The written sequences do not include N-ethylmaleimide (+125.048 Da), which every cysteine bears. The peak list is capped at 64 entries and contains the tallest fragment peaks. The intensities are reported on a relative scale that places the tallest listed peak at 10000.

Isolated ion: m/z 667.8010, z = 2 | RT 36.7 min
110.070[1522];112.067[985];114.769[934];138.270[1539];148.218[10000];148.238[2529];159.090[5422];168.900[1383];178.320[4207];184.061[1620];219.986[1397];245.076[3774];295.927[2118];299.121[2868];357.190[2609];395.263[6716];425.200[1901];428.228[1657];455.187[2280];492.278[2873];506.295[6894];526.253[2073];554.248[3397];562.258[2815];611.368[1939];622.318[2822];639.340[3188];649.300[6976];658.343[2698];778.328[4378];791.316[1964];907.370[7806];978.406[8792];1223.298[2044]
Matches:
1) LGWAEESGSEGGR (90%)
Modifications: none
Chemical formula: C55H83N17O22
Mass error: -1.8 ppm
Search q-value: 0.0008
Neutral mass: 1333.587 Da
Peaks accounted for: 159.090 Imm-W; 357.190 b3; 428.228 b4; 562.258 y6; 778.328 y8; 907.370 y9; 978.406 y10

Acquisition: Species listed for the study: Yarrowia lipolytica and Rhodotorula toruloides. Sample conditions: strain: IFO0880; material: cells; method: label-free data-dependent acquisition, Orbitrap Fusion Lumos. Proteins were cut into peptides with trypsin. Fragmentation technique: HCD.